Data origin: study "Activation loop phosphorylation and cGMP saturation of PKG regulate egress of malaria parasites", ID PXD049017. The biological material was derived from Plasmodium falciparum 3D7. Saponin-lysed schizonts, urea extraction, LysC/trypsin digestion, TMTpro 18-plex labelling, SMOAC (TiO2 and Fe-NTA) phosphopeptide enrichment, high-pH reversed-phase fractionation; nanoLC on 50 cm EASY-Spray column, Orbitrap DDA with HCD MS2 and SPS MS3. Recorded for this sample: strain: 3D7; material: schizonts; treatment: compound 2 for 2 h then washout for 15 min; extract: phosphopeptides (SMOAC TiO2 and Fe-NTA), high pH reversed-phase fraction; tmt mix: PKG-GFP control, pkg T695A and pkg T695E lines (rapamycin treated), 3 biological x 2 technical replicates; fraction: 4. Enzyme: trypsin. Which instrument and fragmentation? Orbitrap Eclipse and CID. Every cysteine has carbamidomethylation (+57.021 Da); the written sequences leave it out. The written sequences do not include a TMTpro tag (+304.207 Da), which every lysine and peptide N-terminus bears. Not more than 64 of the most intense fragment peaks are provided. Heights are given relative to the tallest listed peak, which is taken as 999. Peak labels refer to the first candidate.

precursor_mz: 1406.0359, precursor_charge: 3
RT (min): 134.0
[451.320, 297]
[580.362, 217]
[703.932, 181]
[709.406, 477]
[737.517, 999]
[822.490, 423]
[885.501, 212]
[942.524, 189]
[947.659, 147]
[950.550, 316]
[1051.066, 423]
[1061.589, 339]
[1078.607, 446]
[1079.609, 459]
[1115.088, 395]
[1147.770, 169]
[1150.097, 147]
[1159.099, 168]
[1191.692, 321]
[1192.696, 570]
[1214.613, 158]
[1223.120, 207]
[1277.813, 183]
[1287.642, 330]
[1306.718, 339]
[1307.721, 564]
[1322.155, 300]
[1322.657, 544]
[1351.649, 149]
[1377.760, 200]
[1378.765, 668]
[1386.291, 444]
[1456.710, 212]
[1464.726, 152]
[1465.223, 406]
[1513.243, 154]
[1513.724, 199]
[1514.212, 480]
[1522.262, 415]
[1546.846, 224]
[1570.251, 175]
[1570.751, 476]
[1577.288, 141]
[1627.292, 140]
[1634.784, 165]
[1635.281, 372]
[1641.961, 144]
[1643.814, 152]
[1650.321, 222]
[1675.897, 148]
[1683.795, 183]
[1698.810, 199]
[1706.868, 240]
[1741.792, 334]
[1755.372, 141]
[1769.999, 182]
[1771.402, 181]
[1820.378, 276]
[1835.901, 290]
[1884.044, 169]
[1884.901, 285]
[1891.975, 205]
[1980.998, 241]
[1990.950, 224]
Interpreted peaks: 451.32: y1; 580.36: y2; 709.41: y3; 822.49: y4; 950.55: y5; 1078.61: y6; 1191.69: y7; 1306.72: y8; 1377.76: y9; 1643.81: y11; 737.52: b1; 947.66: b3; 1147.77: b5; 1061.59: y6-NH3; 1079.61: y6 iso1
Leading candidate: KPLSIEESFENSEESEES(ph)VADIQQLEEK - 0.45 / KPLSIEESFENSEES(ph)EESVADIQQLEEK - 0.15 / KPLSIEESFENS(ph)EESEESVADIQQLEEK - 0.15 / KPLSIEES(ph)FENSEESEESVADIQQLEEK - 0.10
Organism: Plasmodium falciparum